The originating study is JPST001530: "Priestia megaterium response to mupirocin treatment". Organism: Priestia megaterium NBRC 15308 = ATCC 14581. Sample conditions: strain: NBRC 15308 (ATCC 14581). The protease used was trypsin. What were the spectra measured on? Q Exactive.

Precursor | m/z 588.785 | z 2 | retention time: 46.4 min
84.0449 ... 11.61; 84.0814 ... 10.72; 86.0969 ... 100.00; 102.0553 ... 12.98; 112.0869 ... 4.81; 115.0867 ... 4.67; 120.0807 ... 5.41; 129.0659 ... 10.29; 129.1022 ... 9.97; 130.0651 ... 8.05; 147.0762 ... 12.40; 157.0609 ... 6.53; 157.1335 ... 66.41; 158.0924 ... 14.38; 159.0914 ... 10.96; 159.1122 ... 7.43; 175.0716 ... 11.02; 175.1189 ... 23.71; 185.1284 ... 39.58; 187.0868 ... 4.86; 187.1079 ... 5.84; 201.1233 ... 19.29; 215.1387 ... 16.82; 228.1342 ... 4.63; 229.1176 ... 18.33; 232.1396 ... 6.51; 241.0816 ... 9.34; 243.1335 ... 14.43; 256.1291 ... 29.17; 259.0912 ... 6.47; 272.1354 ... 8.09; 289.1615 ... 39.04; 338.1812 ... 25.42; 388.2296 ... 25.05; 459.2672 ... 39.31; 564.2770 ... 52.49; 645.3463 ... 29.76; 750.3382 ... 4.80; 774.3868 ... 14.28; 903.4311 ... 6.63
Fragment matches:
mz,ion
175.1189,y1
232.1396,y2
289.1615,y3
388.2296,y4
459.2672,y5
645.3463,y6
774.3868,y7
903.4311,y8
175.0716,b2
158.0924,y1-17
272.1354,y3-17
157.0609,b2-18
256.1291,b3-18
147.0762,a2
228.1342,int(AVG)
84.0449,immonium E-18
102.0553,immonium E
112.0869,immonium R-17
159.0914,immonium W
Proposed peptides: {"SSVEEWAVGGR": 0.99}
Chemical formula: C50H77N15O18 | Calculated mass: 1175.5571 Da | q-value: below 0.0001 | Protein: Solute symporter family protein (BG04_3100, A0A0B6AKC4) | Protein's organism: Priestia megaterium | Precursor neutral mass: 1175.555 Da | Residues the ladder does not order: none